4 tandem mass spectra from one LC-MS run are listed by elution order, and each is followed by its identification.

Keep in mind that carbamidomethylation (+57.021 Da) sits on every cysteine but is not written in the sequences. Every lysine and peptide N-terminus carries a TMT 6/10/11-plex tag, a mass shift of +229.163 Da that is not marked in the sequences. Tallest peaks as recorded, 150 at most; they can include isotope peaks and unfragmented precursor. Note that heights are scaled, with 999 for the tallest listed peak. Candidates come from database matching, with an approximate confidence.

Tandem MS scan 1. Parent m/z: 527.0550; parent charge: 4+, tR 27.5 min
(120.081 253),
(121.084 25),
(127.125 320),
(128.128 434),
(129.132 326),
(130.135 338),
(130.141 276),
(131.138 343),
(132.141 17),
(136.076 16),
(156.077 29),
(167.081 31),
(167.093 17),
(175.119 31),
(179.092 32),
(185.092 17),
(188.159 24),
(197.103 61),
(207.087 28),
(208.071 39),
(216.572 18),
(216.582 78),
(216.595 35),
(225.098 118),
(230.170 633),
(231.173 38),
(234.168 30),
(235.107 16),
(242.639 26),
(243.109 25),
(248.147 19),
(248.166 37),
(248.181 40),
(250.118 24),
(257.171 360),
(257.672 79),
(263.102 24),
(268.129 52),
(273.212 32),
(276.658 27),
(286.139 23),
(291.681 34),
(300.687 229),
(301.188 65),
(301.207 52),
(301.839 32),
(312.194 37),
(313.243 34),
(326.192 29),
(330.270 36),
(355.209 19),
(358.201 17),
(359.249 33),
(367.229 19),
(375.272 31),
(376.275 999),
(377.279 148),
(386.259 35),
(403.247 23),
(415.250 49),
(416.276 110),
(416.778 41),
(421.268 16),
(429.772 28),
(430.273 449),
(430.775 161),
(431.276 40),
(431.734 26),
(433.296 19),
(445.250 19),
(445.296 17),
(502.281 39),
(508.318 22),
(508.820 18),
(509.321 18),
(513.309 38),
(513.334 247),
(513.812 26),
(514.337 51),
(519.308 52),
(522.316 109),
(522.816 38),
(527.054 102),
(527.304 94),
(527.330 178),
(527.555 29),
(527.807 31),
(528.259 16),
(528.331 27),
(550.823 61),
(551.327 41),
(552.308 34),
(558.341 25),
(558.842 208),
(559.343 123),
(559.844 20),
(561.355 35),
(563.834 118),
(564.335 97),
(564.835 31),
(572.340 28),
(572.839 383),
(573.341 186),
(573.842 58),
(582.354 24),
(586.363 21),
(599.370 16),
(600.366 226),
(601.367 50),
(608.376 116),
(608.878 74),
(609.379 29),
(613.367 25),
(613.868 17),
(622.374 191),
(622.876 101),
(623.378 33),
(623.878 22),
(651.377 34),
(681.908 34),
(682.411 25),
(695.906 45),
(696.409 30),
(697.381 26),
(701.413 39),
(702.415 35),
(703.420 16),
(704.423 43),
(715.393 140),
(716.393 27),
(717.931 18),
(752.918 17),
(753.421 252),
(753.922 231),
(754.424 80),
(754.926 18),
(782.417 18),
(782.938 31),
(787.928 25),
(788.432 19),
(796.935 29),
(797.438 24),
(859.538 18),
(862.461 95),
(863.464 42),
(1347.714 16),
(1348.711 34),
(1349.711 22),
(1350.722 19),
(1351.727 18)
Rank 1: ANSKPSTVFDSHK - firm, 99%
Molecular formula: C85[13C]12H156N21[15N]3O27
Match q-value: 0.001
Marked peaks: 120.08 -> Imm-F; 121.08 -> Imm-F isotope; 127.13 -> reporter ion; 128.13 -> reporter ion; 129.13 -> reporter ion; 130.14 -> reporter ion; 130.14 -> reporter ion; 131.14 -> reporter ion; 132.14 -> reporter ion isotope; 167.08 -> internal-PS-H2O; 185.09 -> internal-PS; 197.10 -> internal-SH-CO; 207.09 -> internal-SH-H2O; 225.10 -> internal-SH; 230.17 -> tag ion; 231.17 -> tag ion isotope; 235.11 -> internal-FD-CO; 257.17 -> y2++; 257.67 -> y2++ isotope; 263.10 -> internal-FD; 268.13 -> internal-PST-H2O; 273.21 -> a1; 286.14 -> internal-PST; 291.68 -> y3-H2O++; 300.69 -> y3++; 301.19 -> y3++ isotope; 301.21 -> b1; 358.20 -> y4++; 359.25 -> y1-NH3; 376.28 -> y1; 377.28 -> y1 isotope; 415.25 -> b2; 421.27 -> b4-H2O++; 430.27 -> b4++; 430.78 -> b4++ isotope; 431.28 -> b4++ 2nd isotope; 431.73 -> y5++; 445.30 -> internal-SK; 502.28 -> b3; 513.31 -> b6-H2O++; 513.33 -> y2; 513.81 -> b6-H2O++ isotope; 514.34 -> y2 isotope; 522.32 -> b6++; 522.82 -> b6++ isotope; 527.05 -> p++++; 527.30 -> p++++ isotope; 527.56 -> p++++ 2nd isotope; 527.81 -> p++++ 3rd isotope; 559.34 -> internal-NSK; 563.83 -> b7-H2O++; 564.34 -> b7-H2O++ isotope; 564.84 -> b7-H2O++ 2nd isotope; 572.84 -> b7++; 573.34 -> b7++ isotope; 573.84 -> b7++ 2nd isotope; 582.35 -> y3-H2O; 600.37 -> y3; 601.37 -> y3 isotope; 613.37 -> b8-H2O++; 613.87 -> b8-H2O++ isotope; 622.37 -> b8++; 622.88 -> b8++ isotope; 623.38 -> b8++ 2nd isotope; 623.88 -> b8++ 3rd isotope; 695.91 -> b9++; 696.41 -> b9++ isotope; 697.38 -> y4-H2O; 715.39 -> y4; 716.39 -> y4 isotope; 753.42 -> b10++; 753.92 -> b10++ isotope; 754.42 -> b10++ 2nd isotope; 754.93 -> b10++ 3rd isotope; 787.93 -> b11-H2O++; 788.43 -> b11-H2O++ isotope; 796.94 -> b11++; 797.44 -> b11++ isotope; 859.54 -> b4; 862.46 -> y5; 863.46 -> y5 isotope

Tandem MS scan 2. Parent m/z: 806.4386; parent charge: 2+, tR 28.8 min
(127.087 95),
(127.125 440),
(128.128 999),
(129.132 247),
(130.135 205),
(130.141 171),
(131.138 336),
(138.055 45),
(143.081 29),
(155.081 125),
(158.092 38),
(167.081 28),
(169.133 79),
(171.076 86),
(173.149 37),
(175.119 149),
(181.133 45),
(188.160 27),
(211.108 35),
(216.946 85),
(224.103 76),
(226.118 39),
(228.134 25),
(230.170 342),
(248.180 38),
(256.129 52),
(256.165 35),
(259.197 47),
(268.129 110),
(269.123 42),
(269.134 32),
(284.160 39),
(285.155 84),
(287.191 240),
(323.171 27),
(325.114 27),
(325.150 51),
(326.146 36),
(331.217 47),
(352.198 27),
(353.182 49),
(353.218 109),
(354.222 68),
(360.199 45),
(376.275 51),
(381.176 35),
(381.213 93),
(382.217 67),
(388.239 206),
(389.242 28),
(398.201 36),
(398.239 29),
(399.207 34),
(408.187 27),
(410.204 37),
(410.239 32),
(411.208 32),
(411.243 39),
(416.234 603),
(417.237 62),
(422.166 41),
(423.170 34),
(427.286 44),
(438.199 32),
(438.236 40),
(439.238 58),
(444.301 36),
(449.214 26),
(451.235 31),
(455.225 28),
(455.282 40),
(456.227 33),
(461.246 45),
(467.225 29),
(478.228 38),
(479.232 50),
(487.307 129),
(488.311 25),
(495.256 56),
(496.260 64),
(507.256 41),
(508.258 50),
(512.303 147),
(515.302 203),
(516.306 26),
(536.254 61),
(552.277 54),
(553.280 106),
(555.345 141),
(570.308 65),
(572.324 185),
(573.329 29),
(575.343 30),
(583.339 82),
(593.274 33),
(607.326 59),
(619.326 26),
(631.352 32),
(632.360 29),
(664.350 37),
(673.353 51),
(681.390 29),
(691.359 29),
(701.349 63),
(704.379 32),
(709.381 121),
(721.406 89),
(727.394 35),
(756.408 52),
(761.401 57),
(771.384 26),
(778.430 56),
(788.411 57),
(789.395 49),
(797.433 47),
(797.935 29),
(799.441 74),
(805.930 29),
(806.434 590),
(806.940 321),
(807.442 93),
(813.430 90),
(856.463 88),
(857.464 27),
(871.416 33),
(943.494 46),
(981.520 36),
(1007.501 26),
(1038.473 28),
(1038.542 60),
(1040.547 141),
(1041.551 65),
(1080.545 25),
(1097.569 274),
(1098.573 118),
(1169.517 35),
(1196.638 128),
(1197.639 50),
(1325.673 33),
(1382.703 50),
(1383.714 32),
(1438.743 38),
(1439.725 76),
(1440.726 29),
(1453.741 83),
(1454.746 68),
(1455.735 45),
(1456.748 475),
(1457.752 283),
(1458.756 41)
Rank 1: GEVGPSGPAGLTGQR - firm, 99%
Molecular formula: C65[13C]4H115N20[15N]O23
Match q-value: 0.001
Marked peaks: 127.13 -> reporter ion; 128.13 -> reporter ion; 129.13 -> reporter ion; 130.14 -> reporter ion; 130.14 -> reporter ion; 131.14 -> reporter ion; 158.09 -> y1-NH3; 175.12 -> y1; 226.12 -> internal-GPA; 230.17 -> tag ion; 259.20 -> a1; 287.19 -> b1; 360.20 -> y3; 388.24 -> a2; 389.24 -> a2 isotope; 410.20 -> internal-PSGPA; 416.23 -> b2; 417.24 -> b2 isotope; 461.25 -> y4; 467.23 -> internal-PSGPAG; 487.31 -> a3; 488.31 -> a3 isotope; 515.30 -> b3; 516.31 -> b3 isotope; 572.32 -> b4; 573.33 -> b4 isotope; 631.35 -> y6; 756.41 -> b6; 797.43 -> p-H2O++; 797.94 -> p-H2O++ isotope; 799.44 -> y8; 806.43 -> p++; 806.94 -> p++ isotope; 807.44 -> p++ 2nd isotope; 813.43 -> b7; 856.46 -> y9; 857.46 -> y9 isotope; 943.49 -> y10; 981.52 -> b9; 1038.54 -> b10; 1040.55 -> y11; 1041.55 -> y11 isotope; 1080.55 -> y12-NH3; 1097.57 -> y12; 1098.57 -> y12 isotope; 1196.64 -> y13; 1197.64 -> y13 isotope; 1325.67 -> y14

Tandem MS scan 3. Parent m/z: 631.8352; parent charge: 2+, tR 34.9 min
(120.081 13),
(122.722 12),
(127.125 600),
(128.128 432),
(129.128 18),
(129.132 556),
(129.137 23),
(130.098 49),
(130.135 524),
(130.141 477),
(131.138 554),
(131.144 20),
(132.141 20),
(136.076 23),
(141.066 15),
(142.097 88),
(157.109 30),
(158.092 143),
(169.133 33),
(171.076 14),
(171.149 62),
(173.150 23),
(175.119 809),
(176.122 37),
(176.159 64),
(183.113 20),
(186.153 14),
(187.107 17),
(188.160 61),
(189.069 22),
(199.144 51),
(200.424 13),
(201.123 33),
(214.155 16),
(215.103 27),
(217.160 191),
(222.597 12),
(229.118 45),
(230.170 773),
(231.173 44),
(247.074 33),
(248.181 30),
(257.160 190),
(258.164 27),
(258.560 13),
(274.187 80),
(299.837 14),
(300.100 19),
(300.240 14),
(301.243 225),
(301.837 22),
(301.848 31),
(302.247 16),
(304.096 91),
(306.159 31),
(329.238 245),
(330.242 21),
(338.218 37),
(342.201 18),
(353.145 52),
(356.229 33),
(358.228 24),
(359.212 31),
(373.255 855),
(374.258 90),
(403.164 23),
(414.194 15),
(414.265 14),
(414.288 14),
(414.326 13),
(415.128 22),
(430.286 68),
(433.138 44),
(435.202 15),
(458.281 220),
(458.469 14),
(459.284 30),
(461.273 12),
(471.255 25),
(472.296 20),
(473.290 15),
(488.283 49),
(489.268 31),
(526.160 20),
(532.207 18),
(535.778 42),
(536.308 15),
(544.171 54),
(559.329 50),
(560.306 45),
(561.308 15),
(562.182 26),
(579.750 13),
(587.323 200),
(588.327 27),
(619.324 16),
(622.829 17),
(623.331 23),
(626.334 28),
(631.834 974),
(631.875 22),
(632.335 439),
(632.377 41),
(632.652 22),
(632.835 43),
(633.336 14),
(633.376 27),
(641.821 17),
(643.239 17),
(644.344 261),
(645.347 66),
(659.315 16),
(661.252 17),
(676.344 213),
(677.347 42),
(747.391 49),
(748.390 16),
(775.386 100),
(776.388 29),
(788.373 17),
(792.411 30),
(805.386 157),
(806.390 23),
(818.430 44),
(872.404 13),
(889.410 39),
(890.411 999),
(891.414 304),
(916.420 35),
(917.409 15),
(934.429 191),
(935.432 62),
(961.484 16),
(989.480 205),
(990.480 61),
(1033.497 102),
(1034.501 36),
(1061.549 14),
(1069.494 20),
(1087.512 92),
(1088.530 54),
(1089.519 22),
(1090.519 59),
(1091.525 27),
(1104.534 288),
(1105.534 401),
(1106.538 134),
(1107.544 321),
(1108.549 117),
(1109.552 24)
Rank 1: VEEGMDVVR - firm, 99%
Molecular formula: C50[13C]4H92N13[15N]O18S
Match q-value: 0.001
Marked peaks: 127.13 -> reporter ion; 128.13 -> reporter ion; 129.13 -> reporter ion; 129.13 -> reporter ion; 129.14 -> reporter ion; 130.14 -> reporter ion; 130.14 -> reporter ion; 131.14 -> reporter ion; 131.14 -> reporter ion; 132.14 -> reporter ion isotope; 157.11 -> y1-H2O; 158.09 -> y1-NH3; 171.15 -> internal-VV-CO; 175.12 -> y1; 176.12 -> y1 isotope; 187.11 -> internal-DV-CO; 189.07 -> internal-GM; 199.14 -> internal-VV; 215.10 -> internal-DV; 230.17 -> tag ion; 231.17 -> tag ion isotope; 247.07 -> internal-MD; 257.16 -> y2-NH3; 258.16 -> y2-NH3 isotope; 274.19 -> y2; 301.24 -> a1; 302.25 -> a1 isotope; 304.10 -> internal-GMD; 329.24 -> b1; 330.24 -> b1 isotope; 356.23 -> y3-NH3; 373.26 -> y3; 374.26 -> y3 isotope; 403.16 -> internal-GMDV; 430.29 -> a2; 433.14 -> internal-EGMD; 458.28 -> b2; 459.28 -> b2 isotope; 471.26 -> y4-NH3; 488.28 -> y4; 559.33 -> a3; 587.32 -> b3; 588.33 -> b3 isotope; 619.32 -> y5; 622.83 -> p-H2O++; 623.33 -> p-H2O++ isotope; 626.33 -> b4-H2O; 631.83 -> p++; 632.34 -> p++ isotope; 632.84 -> p++ 2nd isotope; 633.34 -> p++ 3rd isotope; 644.34 -> b4; 645.35 -> b4 isotope; 659.32 -> y6-NH3; 676.34 -> y6; 677.35 -> y6 isotope; 747.39 -> a5; 748.39 -> a5 isotope; 775.39 -> b5; 776.39 -> b5 isotope; 805.39 -> y7; 806.39 -> y7 isotope; 872.40 -> b6-H2O; 890.41 -> b6; 891.41 -> b6 isotope; 916.42 -> y8-H2O; 917.41 -> y8-NH3; 934.43 -> y8; 935.43 -> y8 isotope; 961.48 -> a7; 989.48 -> b7; 990.48 -> b7 isotope

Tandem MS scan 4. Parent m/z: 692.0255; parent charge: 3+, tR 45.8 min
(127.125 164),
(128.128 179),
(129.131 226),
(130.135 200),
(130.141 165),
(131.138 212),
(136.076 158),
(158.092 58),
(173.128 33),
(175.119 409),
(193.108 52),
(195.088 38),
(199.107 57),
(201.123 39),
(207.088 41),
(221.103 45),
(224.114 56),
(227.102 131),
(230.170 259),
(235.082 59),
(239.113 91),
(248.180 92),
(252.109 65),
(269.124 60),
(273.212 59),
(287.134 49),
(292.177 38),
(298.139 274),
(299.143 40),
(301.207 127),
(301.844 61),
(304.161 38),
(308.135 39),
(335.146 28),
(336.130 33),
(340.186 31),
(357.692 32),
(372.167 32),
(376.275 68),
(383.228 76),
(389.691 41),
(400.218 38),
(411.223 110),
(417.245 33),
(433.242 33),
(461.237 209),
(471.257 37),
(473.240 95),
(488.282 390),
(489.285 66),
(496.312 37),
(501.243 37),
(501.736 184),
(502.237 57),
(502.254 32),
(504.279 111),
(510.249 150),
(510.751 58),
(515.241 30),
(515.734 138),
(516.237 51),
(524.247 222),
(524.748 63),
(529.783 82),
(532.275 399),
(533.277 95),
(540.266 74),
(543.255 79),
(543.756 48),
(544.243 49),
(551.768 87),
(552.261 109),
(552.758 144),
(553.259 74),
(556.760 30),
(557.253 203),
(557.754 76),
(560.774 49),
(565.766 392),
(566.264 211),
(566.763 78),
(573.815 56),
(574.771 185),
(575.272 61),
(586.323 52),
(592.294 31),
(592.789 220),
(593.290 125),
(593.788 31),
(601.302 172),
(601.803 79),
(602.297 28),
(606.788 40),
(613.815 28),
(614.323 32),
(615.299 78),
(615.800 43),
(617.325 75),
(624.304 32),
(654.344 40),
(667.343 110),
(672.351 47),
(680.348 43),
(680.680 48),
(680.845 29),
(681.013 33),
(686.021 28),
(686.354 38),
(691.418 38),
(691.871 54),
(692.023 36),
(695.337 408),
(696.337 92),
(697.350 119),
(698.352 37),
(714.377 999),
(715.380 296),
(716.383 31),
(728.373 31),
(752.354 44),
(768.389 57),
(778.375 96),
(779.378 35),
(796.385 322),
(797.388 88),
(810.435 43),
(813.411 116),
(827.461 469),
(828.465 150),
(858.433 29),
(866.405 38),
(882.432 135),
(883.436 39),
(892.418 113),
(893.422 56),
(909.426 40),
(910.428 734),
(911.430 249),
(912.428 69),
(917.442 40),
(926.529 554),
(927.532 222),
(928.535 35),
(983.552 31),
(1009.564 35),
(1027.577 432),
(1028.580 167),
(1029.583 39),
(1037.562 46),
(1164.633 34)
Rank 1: ACAYTNHTVLPEALER - firm, 99%
Molecular formula: C87[13C]4H145N24[15N]O28S
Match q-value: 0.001
Marked peaks: 127.13 -> reporter ion; 128.13 -> reporter ion; 129.13 -> reporter ion; 130.14 -> reporter ion; 130.14 -> reporter ion; 131.14 -> reporter ion; 136.08 -> Imm-Y; 158.09 -> y1-NH3; 173.13 -> internal-TV-CO; 175.12 -> y1; 199.11 -> internal-PE-CO; 201.12 -> internal-TV; 221.10 -> internal-HT-H2O; 224.11 -> internal-NH-CO; 227.10 -> internal-PE; 230.17 -> tag ion; 239.11 -> internal-HT; 252.11 -> internal-NH; 273.21 -> a1; 287.13 -> y2-NH3; 298.14 -> internal-PEA; 299.14 -> internal-PEA isotope; 301.21 -> b1; 304.16 -> y2; 340.19 -> internal-LPE; 357.69 -> y6++; 400.22 -> y3-NH3; 411.22 -> internal-LPEA; 417.25 -> y3; 433.24 -> a2; 461.24 -> b2; 471.26 -> y4-NH3; 488.28 -> y4; 489.29 -> y4 isotope; 504.28 -> a3; 515.24 -> b7-H2O++; 515.73 -> b7-NH3++; 516.24 -> b7-NH3++ isotope; 524.25 -> b7++; 524.75 -> b7++ isotope; 532.28 -> b3; 533.28 -> b3 isotope; 540.27 -> internal-PEALE; 565.77 -> b8-H2O++; 566.26 -> b8-H2O++ isotope; 566.76 -> b8-H2O++ 2nd isotope; 573.82 -> y10-H2O++; 574.77 -> b8++; 575.27 -> b8++ isotope; 615.30 -> b9-H2O++; 615.80 -> b9-H2O++ isotope; 617.33 -> y5; 624.30 -> b9++; 667.34 -> a4; 686.02 -> p-H2O+++; 686.35 -> p-H2O+++ isotope; 692.02 -> p+++; 695.34 -> b4; 696.34 -> b4 isotope; 697.35 -> y6-NH3; 698.35 -> y6-NH3 isotope; 714.38 -> y6; 715.38 -> y6 isotope; 716.38 -> y6 2nd isotope; 768.39 -> a5; 778.38 -> b5-H2O; 779.38 -> b5-H2O isotope; 796.39 -> b5; 797.39 -> b5 isotope; 810.44 -> y7-NH3; 827.46 -> y7; 828.47 -> y7 isotope; 882.43 -> a6; 883.44 -> a6 isotope; 892.42 -> b6-H2O; 893.42 -> b6-H2O isotope; 910.43 -> b6; 911.43 -> b6 isotope; 912.43 -> b6 2nd isotope; 926.53 -> y8; 927.53 -> y8 isotope; 928.54 -> y8 2nd isotope; 1009.56 -> y9-H2O; 1027.58 -> y9; 1028.58 -> y9 isotope; 1029.58 -> y9 2nd isotope; 1164.63 -> y10

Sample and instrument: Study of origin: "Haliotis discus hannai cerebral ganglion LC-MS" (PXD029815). Material from Haliotis discus hannai was analysed. The study asks why abalone movement behaviour differs between day and night. Cerebral ganglia of Haliotis discus hannai were collected at midnight (group D) and noon (group L) and compared by TMT quantitative proteomics; the labelled peptide mix was fractionated into 10 fractions, each run once. The sample: run type: fraction series; material: cerebral ganglion; time of day: 00:00 (group D) and 12:00 (group L) mixed in TMT set. The peptides result from digestion with trypsin. Fragment spectra were generated by HCD and measured on LTQ FT.